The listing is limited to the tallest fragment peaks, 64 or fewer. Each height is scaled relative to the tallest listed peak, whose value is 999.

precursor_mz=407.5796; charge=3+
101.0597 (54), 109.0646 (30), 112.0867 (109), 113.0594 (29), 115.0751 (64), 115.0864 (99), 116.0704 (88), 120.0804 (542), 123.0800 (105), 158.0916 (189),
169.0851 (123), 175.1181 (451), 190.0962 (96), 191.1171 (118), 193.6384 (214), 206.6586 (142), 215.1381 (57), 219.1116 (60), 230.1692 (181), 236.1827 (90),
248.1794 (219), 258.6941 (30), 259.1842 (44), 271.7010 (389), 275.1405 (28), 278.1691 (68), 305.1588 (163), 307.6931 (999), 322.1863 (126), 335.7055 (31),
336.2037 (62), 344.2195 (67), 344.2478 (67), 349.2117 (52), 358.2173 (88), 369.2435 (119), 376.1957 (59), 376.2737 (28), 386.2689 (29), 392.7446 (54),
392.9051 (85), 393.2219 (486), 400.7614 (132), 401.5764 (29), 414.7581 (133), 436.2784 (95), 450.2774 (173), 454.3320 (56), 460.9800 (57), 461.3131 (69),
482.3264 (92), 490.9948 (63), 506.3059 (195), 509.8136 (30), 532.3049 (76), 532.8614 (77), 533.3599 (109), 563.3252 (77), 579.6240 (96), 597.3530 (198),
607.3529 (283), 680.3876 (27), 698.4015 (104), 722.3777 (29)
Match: [TMT6plex]-RLDTLAFR 0.99
Modified residues: a TMT 6/10/11-plex tag on the N-terminus | Molecular formula: C52[13C]4H94N15[15N]O14 | Calculated mass: 1219.7240 Da | Precursor error: -5.7 ppm | Matched intensity: 62% | Neutral mass: 1219.717 Da
Marked peaks: 112.0867 -> imm R-NH3; 120.0804 -> imm F; 158.0916 -> y1-NH3; 175.1181 -> y1; 191.1171 -> int(AF-CO); 193.6384 -> b1 2+; 215.1381 -> int(TL); 219.1116 -> int(AF); 230.1692 -> whole tag; 305.1588 -> y2-NH3; 307.6931 -> b3 2+; 322.1863 -> y2; 349.2117 -> b4-H2O 2+; 358.2173 -> b4 2+; 376.1957 -> y3-NH3; 386.2689 -> b1; 393.2219 -> y3; 401.5764 -> p-H2O 3+; 414.7581 -> b5 2+; 450.2774 -> b6 2+; 482.3264 -> b2-NH3; 506.3059 -> y4; 597.3530 -> b3-NH3; 607.3529 -> y5; 698.4015 -> b4-NH3; 722.3777 -> y6

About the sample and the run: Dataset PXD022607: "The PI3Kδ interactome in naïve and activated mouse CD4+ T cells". The analysed material came from Mus musculus. Proteins were cut into peptides with trypsin. Acquisition: HCD on Q Exactive Plus.